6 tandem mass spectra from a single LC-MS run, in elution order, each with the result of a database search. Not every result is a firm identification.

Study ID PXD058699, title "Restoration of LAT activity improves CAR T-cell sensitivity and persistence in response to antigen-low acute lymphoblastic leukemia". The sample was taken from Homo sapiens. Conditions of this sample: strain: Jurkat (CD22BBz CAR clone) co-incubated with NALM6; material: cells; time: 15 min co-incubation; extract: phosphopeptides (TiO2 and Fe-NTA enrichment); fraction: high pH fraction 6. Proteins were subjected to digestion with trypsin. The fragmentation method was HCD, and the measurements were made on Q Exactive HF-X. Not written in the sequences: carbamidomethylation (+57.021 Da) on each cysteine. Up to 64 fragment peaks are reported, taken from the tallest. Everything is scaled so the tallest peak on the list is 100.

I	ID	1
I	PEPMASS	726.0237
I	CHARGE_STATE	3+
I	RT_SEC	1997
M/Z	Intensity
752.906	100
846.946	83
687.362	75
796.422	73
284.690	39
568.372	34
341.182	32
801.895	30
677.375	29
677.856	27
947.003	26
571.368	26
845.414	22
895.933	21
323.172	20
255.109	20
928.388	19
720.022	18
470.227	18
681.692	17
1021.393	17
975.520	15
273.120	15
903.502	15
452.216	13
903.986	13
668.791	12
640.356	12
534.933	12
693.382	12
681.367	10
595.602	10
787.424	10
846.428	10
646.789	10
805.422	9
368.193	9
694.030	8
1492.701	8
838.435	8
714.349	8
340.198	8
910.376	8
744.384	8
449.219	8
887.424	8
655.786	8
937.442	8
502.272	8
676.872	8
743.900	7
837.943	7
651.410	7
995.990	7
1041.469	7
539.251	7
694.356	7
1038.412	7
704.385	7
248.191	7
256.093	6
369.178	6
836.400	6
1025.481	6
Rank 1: QGSITSPQANEQSVT(ph)PQR(+6)R(+6)
Certainty: 85%
Alternative assignments: QGSITSPQANEQS(ph)VTPQR(+6)R(+6) - 10%
Too few site-determining ions to place the modification firmly.
Error: +0.9 ppm
Bonds covered: 6 of 18
Taxon: Homo sapiens
Assigned peaks for the leading candidate: {"568.372": "y4", "284.690": "y4++", "801.895": "y13++", "845.414": "y14++ +S", "895.933": "y15++ +T", "995.990": "y17++ +SI", "273.120": "b3 +QGS", "651.410": "y5-H3PO4", "704.385": "y12-H3PO4++", "752.906": "y13-H3PO4++", "796.422": "y14-H3PO4++", "836.400": "y14-H2O++", "846.946": "y15-H3PO4++", "887.424": "y15-NH3++", "947.003": "y17-H3PO4++", "975.520": "y18-H3PO4++", "255.109": "b3-H2O", "256.093": "b3-NH3", "368.193": "b4-H2O", "369.178": "b4-NH3", "470.227": "b5-NH3", "720.022": "precursor-H2O+++"}

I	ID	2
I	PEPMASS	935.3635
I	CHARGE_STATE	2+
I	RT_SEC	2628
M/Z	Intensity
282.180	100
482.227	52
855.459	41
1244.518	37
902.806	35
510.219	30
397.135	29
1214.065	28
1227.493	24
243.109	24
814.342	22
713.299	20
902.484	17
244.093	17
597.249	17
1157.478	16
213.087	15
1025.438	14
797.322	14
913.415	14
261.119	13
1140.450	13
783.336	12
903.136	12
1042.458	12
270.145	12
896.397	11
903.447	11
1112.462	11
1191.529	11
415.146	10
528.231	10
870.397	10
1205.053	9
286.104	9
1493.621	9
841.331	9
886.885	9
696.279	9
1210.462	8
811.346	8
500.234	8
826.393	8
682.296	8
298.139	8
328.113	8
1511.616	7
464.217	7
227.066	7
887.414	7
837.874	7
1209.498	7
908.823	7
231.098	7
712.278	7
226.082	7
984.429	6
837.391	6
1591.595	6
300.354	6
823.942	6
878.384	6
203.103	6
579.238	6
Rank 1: ETDS(ph)LSDEVTHNSNQN
Certainty: 85%
Alternative assignments: ET(ph)DSLSDEVTHNSNQN - 10%
Too few site-determining ions to place the modification firmly.
Error: +3.4 ppm
Bonds covered: 8 of 15
Taxon: Homo sapiens
Assigned peaks for the leading candidate: {"261.119": "y2 +QN", "713.299": "y6", "814.342": "y7 +T", "913.415": "y8 +V", "1042.458": "y9 +E", "1157.478": "y10 +D", "579.238": "y10++", "1244.518": "y11 +S", "231.098": "b2 +ET", "243.109": "y2-H2O", "244.093": "y2-NH3", "696.279": "y6-NH3", "797.322": "y7-NH3", "896.397": "y8-NH3", "1025.438": "y9-NH3", "1140.450": "y10-NH3", "1227.493": "y11-NH3", "213.087": "b2-H2O", "328.113": "b3-H2O", "415.146": "b4-H3PO4", "528.231": "b5-H3PO4", "1511.616": "b14-H3PO4", "1591.595": "b14-H2O", "203.103": "a2"}

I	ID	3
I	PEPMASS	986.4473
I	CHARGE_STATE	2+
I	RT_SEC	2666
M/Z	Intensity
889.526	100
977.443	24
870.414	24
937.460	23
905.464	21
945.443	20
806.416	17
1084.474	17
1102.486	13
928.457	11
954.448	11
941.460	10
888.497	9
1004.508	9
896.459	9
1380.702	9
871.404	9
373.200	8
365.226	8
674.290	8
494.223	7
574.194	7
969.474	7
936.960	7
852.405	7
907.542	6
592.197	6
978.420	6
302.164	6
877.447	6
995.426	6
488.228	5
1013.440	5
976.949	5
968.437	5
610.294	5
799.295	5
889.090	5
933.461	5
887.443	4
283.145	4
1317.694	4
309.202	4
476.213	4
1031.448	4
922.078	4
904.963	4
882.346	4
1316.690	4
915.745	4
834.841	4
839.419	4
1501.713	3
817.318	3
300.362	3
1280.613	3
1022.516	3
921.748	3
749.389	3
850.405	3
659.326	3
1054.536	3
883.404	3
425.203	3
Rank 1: K(+4)IT(ph)FY(ph)WVDTTEWSK(+4)
Certainty: 60%
Alternative assignments: something unlisted - 40%
Assigned peaks: {"870.414": "y7", "969.474": "y8 +V", "817.318": "b5", "1102.486": "b7 +WV", "852.405": "y7-H2O", "871.404": "y13-H3PO4++", "1004.508": "b7-H3PO4", "1084.474": "b7-H2O", "937.460": "precursor-H3PO4++", "977.443": "precursor-H2O++"}

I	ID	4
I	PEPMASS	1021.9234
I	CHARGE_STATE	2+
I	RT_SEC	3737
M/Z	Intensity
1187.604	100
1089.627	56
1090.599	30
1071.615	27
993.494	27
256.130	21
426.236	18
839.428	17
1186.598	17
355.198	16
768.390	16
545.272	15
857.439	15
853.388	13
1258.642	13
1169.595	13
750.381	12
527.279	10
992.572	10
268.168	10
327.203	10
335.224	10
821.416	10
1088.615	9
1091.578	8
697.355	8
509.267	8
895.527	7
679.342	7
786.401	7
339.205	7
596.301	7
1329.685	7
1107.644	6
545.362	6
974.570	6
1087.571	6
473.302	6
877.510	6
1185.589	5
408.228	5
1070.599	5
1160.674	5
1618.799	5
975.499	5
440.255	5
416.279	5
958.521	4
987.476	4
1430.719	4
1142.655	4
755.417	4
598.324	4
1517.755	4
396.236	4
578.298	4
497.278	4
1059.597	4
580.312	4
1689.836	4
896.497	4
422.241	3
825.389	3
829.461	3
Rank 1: no peptide assigned

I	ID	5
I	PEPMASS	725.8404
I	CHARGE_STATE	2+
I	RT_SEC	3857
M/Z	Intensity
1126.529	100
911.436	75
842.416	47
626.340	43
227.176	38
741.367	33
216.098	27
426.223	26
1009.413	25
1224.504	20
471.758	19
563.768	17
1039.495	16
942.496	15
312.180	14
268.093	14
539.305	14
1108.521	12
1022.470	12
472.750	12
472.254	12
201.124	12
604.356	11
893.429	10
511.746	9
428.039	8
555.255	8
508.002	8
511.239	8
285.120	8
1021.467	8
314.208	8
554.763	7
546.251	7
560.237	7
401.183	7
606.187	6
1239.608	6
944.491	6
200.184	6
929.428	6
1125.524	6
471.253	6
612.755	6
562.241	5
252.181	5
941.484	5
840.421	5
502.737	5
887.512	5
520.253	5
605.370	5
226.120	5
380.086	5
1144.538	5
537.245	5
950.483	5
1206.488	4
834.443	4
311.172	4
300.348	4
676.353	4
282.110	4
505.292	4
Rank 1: ILSQS(ph)TDSLNMR(+6)
Certainty: 98%
Error: +2.2 ppm
Bonds covered: 9 of 11
Taxon: Homo sapiens
Assigned peaks: {"312.180": "y2 +MR(+6)", "426.223": "y3 +N", "539.305": "y4 +L", "626.340": "y5 +S", "741.367": "y6 +D", "842.416": "y7 +T", "1009.413": "y8 +S(ph)", "1224.504": "y10 +SQ", "612.755": "y10++", "227.176": "b2 +IL", "314.208": "b3 +S", "911.436": "y8-H3PO4", "1039.495": "y9-H3PO4", "520.253": "y9-H3PO4++", "560.237": "y9-H2O++", "1126.529": "y10-H3PO4", "1206.488": "y10-H2O", "563.768": "y10-H3PO4++", "1239.608": "y11-H3PO4", "201.124": "internal-LS", "216.098": "internal-SQ"}

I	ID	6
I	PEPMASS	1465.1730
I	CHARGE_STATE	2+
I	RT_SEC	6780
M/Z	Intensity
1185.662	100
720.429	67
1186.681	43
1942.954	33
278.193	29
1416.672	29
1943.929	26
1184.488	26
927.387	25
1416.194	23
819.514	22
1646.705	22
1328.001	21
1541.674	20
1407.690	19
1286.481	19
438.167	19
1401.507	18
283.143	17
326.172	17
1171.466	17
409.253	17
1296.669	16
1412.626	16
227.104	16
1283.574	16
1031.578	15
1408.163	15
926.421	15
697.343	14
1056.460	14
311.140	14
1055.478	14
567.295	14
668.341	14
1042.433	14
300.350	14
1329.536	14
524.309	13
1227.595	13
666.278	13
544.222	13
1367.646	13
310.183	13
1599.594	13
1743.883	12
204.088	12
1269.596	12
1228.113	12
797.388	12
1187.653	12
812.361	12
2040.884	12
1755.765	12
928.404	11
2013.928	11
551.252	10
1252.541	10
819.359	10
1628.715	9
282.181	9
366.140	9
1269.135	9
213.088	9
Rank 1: VPT(ph)PSSVAS(ph)AETNSQQPGPDVPVLEMK(+4)
Certainty: 25%
Alternative assignments: VPT(ph)PSSVASAETNS(ph)QQPGPDVPVLEMK(+4) - 10%; VPT(ph)PS(ph)SVASAETNSQQPGPDVPVLEMK(+4) - 10%; VPTPSS(ph)VAS(ph)AETNSQQPGPDVPVLEMK(+4) - 10%; something unlisted - 45%
Too few site-determining ions to place the modification firmly.
Assigned peaks for the leading candidate: {"282.181": "y2 +MK(+4)", "524.309": "y4 +LE", "720.429": "y6 +PV", "1031.578": "y9 +PDV", "1185.662": "y11 +PG", "1743.883": "y16", "819.359": "b8", "1401.507": "b13", "1296.669": "y12-NH3", "1227.595": "y24-H3PO4++", "544.222": "b5-H2O", "1599.594": "b15-NH3", "1646.705": "b16-H3PO4", "1416.194": "precursor-H3PO4++", "283.143": "internal-QPG"}